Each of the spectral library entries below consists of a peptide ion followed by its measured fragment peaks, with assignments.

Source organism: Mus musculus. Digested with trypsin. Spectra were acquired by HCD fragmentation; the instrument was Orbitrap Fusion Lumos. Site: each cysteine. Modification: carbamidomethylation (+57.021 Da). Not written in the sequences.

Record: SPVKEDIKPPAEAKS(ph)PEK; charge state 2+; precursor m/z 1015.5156
"157.097","0.20" a2
"178.233","0.09"
"185.092","0.33" b2
"227.103","0.13" internal-PE
"228.172","0.10" internal-VK
"240.133","0.10"
"258.144","0.12" y2-H2O
"266.150","0.21" b3-H2O
"284.160","0.28" b3
"296.124","0.20"
"325.224","0.13" internal-PVK
"355.200","0.09" y3-H2O
"373.209","0.41" y3
"395.191","0.16" internal-PPAE
"412.255","0.20" b4
"424.219","0.12"
"442.230","0.47" y4-H3PO4
"466.229","0.17" internal-PPAEA
"469.235","0.08"
"486.256","0.18" internal-KEDI
"523.287","0.25" b5-H2O
"540.206","0.08" y4
"541.295","0.28" b5
"546.302","0.08" b10²⁺
"594.326","0.97" internal-PPAEAK
"614.352","0.11"
"638.324","0.11" b6-H2O
"641.361","0.11" y6-H3PO4
"645.336","0.42"
"646.348","0.16" b12²⁺
"656.325","0.55" b6
"663.346","0.12"
"681.362","0.07"
"682.374","0.08" internal-PVKEDI
"722.420","0.13"
"741.414","0.15" a7
"751.393","0.13" b7-H2O
"769.410","0.59" b7
"771.931","0.10"
"773.419","0.08"
"805.370","0.08"
"879.500","0.08" b8-H2O
"897.506","0.25" b8
"907.467","0.11"
"938.491","0.11" y9-H3PO4
"957.517","0.08"
"958.023","0.15"
"966.520","0.41" prec-H3PO4²⁺
"967.027","0.76" prec-H3PO4²⁺+i
"1017.541","0.12"
"1019.523","0.08"
"1035.546","1.00" y10-H3PO4
"1053.557","0.21"
"1133.519","0.31" y10
"1163.636","0.18" y11-H3PO4
"1174.507","0.12"
"1245.551","0.09"
"1277.700","0.07"
"1292.682","0.08"
"1490.812","0.17" b14
"1491.817","0.25" b14+i
"1520.814","0.08" y14-H3PO4
"1521.811","0.10" y14-H3PO4+i
"1558.682","0.07"
Est. probability: 99%

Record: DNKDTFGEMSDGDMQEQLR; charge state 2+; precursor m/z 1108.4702
"175.119","0.43" y1
"178.224","0.17"
"178.240","0.44"
"216.098","0.20"
"226.119","0.27"
"240.434","0.15"
"244.164","0.16"
"323.135","0.27"
"358.170","0.26" b3
"361.198","0.39"
"438.158","0.16"
"473.201","0.26" b4
"659.294","0.23"
"673.357","0.24" y5
"724.345","0.21"
"739.864","0.28"
"749.323","0.22"
"781.352","0.19"
"804.402","0.85" y6
"948.397","0.22"
"976.453","0.78" y8
"1002.498","1.00"
"1050.992","0.36"
"1059.494","0.91"
"1090.542","0.25"
"1116.470","0.35"
"1178.512","0.31" y10
"1284.635","0.22"
"1309.544","0.32" y11
"1310.566","0.33"
"1341.656","0.71"
"1342.638","0.29"
"1438.574","0.37" y12
"1478.694","0.41"
"1495.608","0.82" y13
"1496.641","0.35"
"1517.666","0.20"
"1743.771","0.32"
Est. probability: 99%

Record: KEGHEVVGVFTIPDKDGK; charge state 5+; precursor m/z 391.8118
"159.092","0.07"
"159.560","0.05"
"159.807","0.06"
"171.149","0.06"
"175.119","0.30"
"176.107","0.12"
"178.229","0.08"
"178.244","0.06"
"180.623","0.06"
"183.112","0.08"
"187.144","0.60"
"189.087","0.11"
"197.128","0.08"
"201.123","1.00"
"204.134","0.21" y2
"213.086","0.10"
"215.139","0.12"
"221.129","0.08"
"226.118","0.13"
"229.118","0.14"
"231.112","0.08"
"244.131","0.08"
"244.165","0.08"
"249.123","0.14"
"284.161","0.08"
"288.202","0.08"
"291.138","0.15" b5²⁺
"313.345","0.07"
"316.201","0.07"
"318.160","0.17"
"319.162","0.19" y3
"326.675","0.28"
"330.172","0.36" y6²⁺
"340.674","0.12" b6²⁺
"341.182","0.13" internal-PDK
"369.182","0.07"
"387.214","0.07"
"418.717","0.27" b8²⁺
"438.202","0.09"
"447.258","0.18" y4
"452.227","0.15" b4
"454.260","0.12"
"456.212","0.19" internal-PDKD
"468.756","0.10"
"472.285","0.16"
"476.265","0.33"
"513.352","0.34"
"516.122","0.08"
"516.207","0.29"
"562.283","0.17" y5
"564.247","0.08" b5-NH3
"581.266","0.20" b5
"587.243","0.36"
"641.321","0.10" y6-H2O
"659.336","0.80" y6
"680.333","0.15" b6
"737.358","0.10"
"755.471","0.17"
"836.425","0.35" b8
"972.181","0.07"
"1277.404","0.09"
"1369.518","0.07"
Est. probability: 98%

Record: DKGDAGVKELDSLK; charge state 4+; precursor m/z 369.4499
"129.092","0.04"
"129.102","1.00" y1-H2O
"130.065","0.04"
"130.086","0.27" y1-NH3
"132.080","0.08"
"136.076","0.04"
"141.102","0.15"
"143.118","0.04"
"147.113","0.36" y1
"150.066","0.04"
"158.060","0.04"
"159.091","0.26"
"170.060","0.11"
"173.128","0.14"
"175.119","0.28"
"195.113","0.08"
"197.128","0.05"
"201.123","0.05"
"209.092","0.08"
"212.102","0.06"
"214.118","0.04"
"226.119","0.11" b2-H2O
"227.105","0.06" b2-NH3
"230.113","0.05"
"240.097","0.06"
"240.134","0.09"
"244.129","0.09" b2
"253.092","0.08"
"255.146","0.10"
"260.198","0.09" y2
"262.140","0.07"
"270.180","0.04"
"272.172","0.10"
"283.140","0.07" b3-H2O
"285.135","0.06"
"298.140","0.04"
"301.151","0.06" b3
"327.079","0.05"
"329.146","0.04"
"347.230","0.17" y3
"351.168","0.05"
"351.215","0.06"
"399.199","0.09"
"416.178","0.25" b4
"416.743","0.05" y7²⁺
"444.247","0.06" y4-H2O
"450.728","0.04" b9²⁺
"462.257","0.12" y4
"486.263","0.04"
"487.215","0.04" b5
"494.788","0.04" y9²⁺
"546.269","0.05"
"575.343","0.07" y5
"589.346","0.08"
"615.310","0.05" a7
"625.284","0.04"
"639.311","0.06"
"643.311","0.07" b7
"647.314","0.05"
"657.313","0.04"
"686.372","0.06" y6-H2O
"704.384","0.11" y6
"807.348","0.06"
"832.483","0.07" y7
Est. probability: 99%

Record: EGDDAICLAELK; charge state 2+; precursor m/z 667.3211
"120.080","0.16"
"129.102","0.44" y1-H2O
"130.086","0.09" y1-NH3
"136.075","0.12"
"141.102","0.06"
"147.112","0.18" y1
"155.081","0.06"
"159.076","0.06" a2
"167.081","0.07"
"169.060","0.10" b2-H2O
"169.096","0.09"
"175.118","0.17"
"187.070","0.08" b2
"199.107","0.11"
"201.122","0.07"
"215.138","0.11"
"226.118","0.07"
"227.102","0.11"
"240.133","0.06"
"246.126","0.07" internal-IC-CO
"260.196","0.22" y2
"262.151","0.12"
"274.122","0.12" internal-IC
"284.087","0.22" b3-H2O
"302.097","0.09" b3
"314.170","0.06" internal-LAE
"345.158","0.13" internal-AIC
"353.108","0.11"
"371.230","0.12" y3-H2O
"373.670","0.20"
"381.104","0.12"
"386.150","0.08"
"389.240","0.13" y3
"391.194","0.07"
"399.114","0.69" b4-H2O
"442.158","0.07"
"460.276","0.25" y4
"470.152","0.39" b5-H2O
"474.203","0.18" internal-CLAE
"488.161","0.10" b5
"520.236","0.19"
"526.266","0.08"
"537.231","0.13"
"554.244","0.07"
"573.360","0.19" y5
"587.283","0.09"
"621.783","0.06"
"622.287","0.07"
"631.270","0.07"
"639.327","0.06"
"649.279","0.19"
"658.329","0.07"
"671.818","0.06"
"731.347","0.06"
"733.391","1.00" y6
"735.842","0.06"
"746.331","0.36"
"794.363","0.07"
"846.474","0.54" y7
"857.886","0.10"
"917.513","0.17" y8
"1032.543","0.11" y9
"1147.565","0.07" y10
"1204.573","0.07"
Est. probability: 99%